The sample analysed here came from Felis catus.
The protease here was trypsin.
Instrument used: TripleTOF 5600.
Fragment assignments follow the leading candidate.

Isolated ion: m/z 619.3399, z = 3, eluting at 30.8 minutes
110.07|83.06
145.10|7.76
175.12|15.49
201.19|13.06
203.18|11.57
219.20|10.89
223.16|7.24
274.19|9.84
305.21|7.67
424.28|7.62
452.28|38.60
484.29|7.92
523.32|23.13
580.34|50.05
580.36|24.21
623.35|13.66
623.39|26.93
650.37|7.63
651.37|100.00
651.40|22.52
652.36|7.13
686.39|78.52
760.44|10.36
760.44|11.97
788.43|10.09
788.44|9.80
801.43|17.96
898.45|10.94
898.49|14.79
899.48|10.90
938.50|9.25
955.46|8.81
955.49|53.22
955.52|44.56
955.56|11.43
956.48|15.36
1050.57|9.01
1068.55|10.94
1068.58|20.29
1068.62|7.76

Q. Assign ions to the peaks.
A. 175.12 (y1) | 274.19 (y2) | 686.39 (y6) | 801.43 (y7) | 955.49 (y9) | 1068.58 (y10) | 452.28 (b1) | 523.32 (b2) | 580.34 (b3) | 651.37 (b4) | 788.44 (b5) | 484.29 (y4-NH3) | 1050.57 (y10-H2O) | 424.28 (a1) | 623.39 (a4) | 760.44 (a5) | 110.07 (Imm-H) | 305.21 (cleaved tag)

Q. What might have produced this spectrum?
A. [+304.2054]-FAGAHLGPDGQNLVR - confident